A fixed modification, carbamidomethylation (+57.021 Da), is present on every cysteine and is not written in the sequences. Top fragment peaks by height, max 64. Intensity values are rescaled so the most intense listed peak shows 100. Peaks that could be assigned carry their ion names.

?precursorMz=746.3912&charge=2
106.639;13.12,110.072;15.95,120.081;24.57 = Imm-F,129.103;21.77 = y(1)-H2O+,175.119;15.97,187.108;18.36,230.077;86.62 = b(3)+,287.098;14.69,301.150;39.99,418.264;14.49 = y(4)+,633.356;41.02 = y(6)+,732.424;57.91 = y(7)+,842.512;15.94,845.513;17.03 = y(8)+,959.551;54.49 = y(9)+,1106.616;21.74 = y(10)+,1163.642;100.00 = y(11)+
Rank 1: GGDVGFNLVNTASLK
Probability: 0.99
Modified residues: none
Chemical formula: C65H106N18O22
Theoretical neutral mass: 1490.7729 Da
Backbone bonds with an ion: 8 of 14
Source protein: Prostaglandin G/H synthase 1 (Ptgs1, P22437)
Location: 553-567
Protein's organism: Mus musculus
Stretches of unproven order: G1-D3, N10-T11, A12-K15

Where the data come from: Sample: Mus musculus. Biotinylated probe pulldowns from NIH3T3 cell lysates; on-bead reduction, alkylation and trypsin digestion; C18 stage-tip desalting; TMT6/TMT10 labelling or label-free; Orbitrap Eclipse with real-time search and Q Exactive HF. The sample: strain: NIH3T3; material: cell lysate; extract: biotinylated 20(S)-hydroxycholesterol probe pulldown. Proteolytic enzyme: trypsin. Fragment ions were generated by HCD.